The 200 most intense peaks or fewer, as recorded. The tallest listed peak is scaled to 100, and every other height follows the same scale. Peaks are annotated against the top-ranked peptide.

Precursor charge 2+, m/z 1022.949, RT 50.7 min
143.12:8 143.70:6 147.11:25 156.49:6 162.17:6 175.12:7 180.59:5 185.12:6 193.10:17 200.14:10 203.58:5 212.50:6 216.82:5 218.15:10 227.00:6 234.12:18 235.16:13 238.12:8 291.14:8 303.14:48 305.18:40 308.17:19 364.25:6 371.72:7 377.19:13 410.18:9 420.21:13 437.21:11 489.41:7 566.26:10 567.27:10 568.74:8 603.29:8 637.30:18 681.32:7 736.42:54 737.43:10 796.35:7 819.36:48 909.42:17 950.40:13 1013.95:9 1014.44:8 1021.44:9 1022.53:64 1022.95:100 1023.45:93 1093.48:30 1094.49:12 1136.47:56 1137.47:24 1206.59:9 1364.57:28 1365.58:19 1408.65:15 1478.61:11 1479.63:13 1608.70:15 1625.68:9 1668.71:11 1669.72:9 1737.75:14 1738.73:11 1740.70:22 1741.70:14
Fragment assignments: 147.11 = y1 +K; 218.15 = y2 +A; 305.18 = y3 +S; 420.21 = y4 +D; 567.27 = y5 +F; 681.32 = y6 +N; 796.35 = y7 +D; 909.42 = y8 +L; 1668.71 = y15; 377.19 = b2 +(+57.02)-YR; 603.29 = b4 +PE; 819.36 = b6 +TD; 950.40 = b7 +M; 1136.47 = b9 +AD; 568.74 = b9++; 1364.57 = b11 +LD; 1478.61 = b12 +N; 1625.68 = b13 +F; 1740.70 = b14 +D; 200.14 = y2-H2O; 193.10 = a1; 1013.95 = precursor-H2O++; 1022.95 = precursor++; 1023.45 = precursor++ iso1; 1137.47 = b9 iso1; 1365.58 = b11 iso1; 1669.72 = y15 iso1; 1741.70 = b14 iso1
Call: (+57.02)-YRPETDMADLDNFDSAK, 0.70
Precursor neutral mass: 2043.883 Da

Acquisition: The sample originates from Escherichia coli. Proteins were proteolysed with trypsin. Mass spectrometer Q Exactive, fragmentation HCD.